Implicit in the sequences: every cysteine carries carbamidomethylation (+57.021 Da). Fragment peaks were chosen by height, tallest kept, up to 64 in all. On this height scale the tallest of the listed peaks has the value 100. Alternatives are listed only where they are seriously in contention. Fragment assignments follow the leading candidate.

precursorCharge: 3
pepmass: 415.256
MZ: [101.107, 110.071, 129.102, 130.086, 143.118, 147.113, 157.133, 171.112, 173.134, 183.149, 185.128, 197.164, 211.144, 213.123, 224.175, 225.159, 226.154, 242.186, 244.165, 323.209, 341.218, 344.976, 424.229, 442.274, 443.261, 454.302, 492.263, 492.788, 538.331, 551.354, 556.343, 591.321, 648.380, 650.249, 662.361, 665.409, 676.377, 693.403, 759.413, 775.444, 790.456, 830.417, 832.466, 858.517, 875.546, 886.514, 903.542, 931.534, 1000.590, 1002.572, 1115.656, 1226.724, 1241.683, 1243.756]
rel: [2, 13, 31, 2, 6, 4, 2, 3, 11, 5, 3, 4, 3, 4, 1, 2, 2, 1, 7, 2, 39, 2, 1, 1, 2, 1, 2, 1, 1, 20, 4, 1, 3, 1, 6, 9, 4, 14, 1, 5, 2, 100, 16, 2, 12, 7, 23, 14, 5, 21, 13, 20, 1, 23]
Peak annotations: 101.107: a1 | 110.071: H immonium | 129.102: y1-H2O | 130.086: y1-NH3 | 147.113: y1 | 157.133: int LA-CO | 171.112: y3++ | 183.149: int PL-CO | 185.128: int LA | 211.144: int PL | 224.175: b2-H2O | 225.159: b2-NH3 | 226.154: b5-H2O++ | 242.186: b2 | 244.165: y2 | 323.209: y3-H2O | 341.218: y3 | 454.302: y4 | 492.788: y10-H2O++ | 538.331: b6-H2O | 551.354: y5 | 556.343: b6 | 665.409: a7 | 676.377: b7-NH3 | 693.403: b7 | 775.444: y7 | 790.456: b8 | 832.466: y8 | 875.546: a9 | 886.514: b9-NH3 | 903.542: b9 | 931.534: y9 | 1000.590: b10 | 1002.572: y10 | 1115.656: y11 | 1243.756: precursor
First choice: KLAVGSHPLPPK [firm]
PTMs: none
Molecular formula: C58H98N16O14
Matched intensity: 66%
Bonds covered: 11 of 11
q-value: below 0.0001
Source protein: PDZ domain-containing protein 8 (PDZD8, Q8NEN9)
Protein positions: 544-555
Taxon: Homo sapiens
Observed mass: 1242.746 Da
Order taken from the database: none

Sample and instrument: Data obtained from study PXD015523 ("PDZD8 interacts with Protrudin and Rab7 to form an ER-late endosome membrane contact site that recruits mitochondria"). The sample under study is from Homo sapiens. The study identifies interaction partners of the ER protein PDZD8 and of Protrudin (ZFYVE27) to characterise an ER–late endosome membrane contact site. Endogenous proteins were immunoprecipitated from crosslinked HCT116 cells with anti-PDZD8 or anti-Protrudin antibodies, or without antibody as control, in three biological replicates each, and analysed by label-free mass spectrometry. Experimental condition: strain: HCT116; material: cells; treatment: DSP crosslinking; extract: immunoprecipitation, on-bead tryptic digest. Digestion was done with trypsin. Instrument for these spectra: Q Exactive Plus. Charge deconvolution was applied to those fragments whose charge was readable.